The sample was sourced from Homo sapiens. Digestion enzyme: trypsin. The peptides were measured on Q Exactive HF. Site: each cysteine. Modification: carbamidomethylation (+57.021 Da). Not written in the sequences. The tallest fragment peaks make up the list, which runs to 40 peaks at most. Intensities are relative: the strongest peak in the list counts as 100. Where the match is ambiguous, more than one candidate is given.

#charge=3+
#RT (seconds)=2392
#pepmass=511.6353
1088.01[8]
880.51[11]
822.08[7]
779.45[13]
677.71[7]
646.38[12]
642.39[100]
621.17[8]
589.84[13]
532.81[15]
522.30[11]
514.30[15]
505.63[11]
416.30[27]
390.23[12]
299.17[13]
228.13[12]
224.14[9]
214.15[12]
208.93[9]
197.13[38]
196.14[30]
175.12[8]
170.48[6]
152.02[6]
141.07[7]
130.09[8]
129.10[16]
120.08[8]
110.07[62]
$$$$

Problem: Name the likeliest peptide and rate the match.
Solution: QLLNAITHPEIRK (almost certain)

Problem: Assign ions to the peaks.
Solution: 110.07 (Imm-H); 129.10 (y1-H2O); 130.09 (y1-NH3); 214.15 (a2); 224.14 (b2-H2O); 228.13 (LN internal); 299.17 (LNA internal); 390.23 (y6^2); 416.30 (y3); 505.63 (precursor-H2O^3); 522.30 (b5-H2O); 532.81 (y9^2); 589.84 (y10^2); 642.39 (y5); 646.38 (y11^2); 779.45 (y6); 880.51 (y7)

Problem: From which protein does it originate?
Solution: Dephospho-CoA kinase domain-containing protein (DCAKD, Q8WVC6), residues 81 to 93.